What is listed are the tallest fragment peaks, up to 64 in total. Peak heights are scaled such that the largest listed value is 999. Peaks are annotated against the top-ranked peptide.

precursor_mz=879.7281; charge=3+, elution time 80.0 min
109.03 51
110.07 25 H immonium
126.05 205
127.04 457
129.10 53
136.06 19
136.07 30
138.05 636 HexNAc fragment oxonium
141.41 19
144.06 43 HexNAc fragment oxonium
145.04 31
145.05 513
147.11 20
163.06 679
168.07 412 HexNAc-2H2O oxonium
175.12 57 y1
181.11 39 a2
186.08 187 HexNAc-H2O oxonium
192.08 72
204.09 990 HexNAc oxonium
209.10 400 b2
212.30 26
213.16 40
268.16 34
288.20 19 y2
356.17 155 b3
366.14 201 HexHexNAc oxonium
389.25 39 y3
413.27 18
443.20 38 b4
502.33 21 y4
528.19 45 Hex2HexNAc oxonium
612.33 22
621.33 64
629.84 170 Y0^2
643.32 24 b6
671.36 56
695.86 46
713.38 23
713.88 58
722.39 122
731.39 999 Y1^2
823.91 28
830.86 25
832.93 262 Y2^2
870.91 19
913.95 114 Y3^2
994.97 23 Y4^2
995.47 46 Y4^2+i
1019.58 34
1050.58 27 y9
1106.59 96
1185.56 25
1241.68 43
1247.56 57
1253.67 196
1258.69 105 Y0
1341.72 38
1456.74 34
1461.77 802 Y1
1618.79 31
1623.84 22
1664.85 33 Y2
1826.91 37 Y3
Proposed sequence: AHFSSLN[+1378.4757]LTIR
Confidence: 90%
Modified residues: an N-glycan of composition HexNAc2Hex6 on N7 | Molecular formula: C108H177N19O56 | Theoretical neutral mass: 2636.1587 Da | Explained intensity: 64% | Backbone bonds with an ion: 8 of 10 | From protein: Integrin alpha-1 (Itga1, Q3V3R4) | Location: 1096-1106 | Neutral mass: 2636.162 Da | Residues the ladder does not order: A1-H2, S5-L6

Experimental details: Species of origin: Mus musculus. The sample: genotype: wild type; material: spleen; extract: integral membrane fraction (carbonate-extracted); time: adult. Cleaved with trypsin.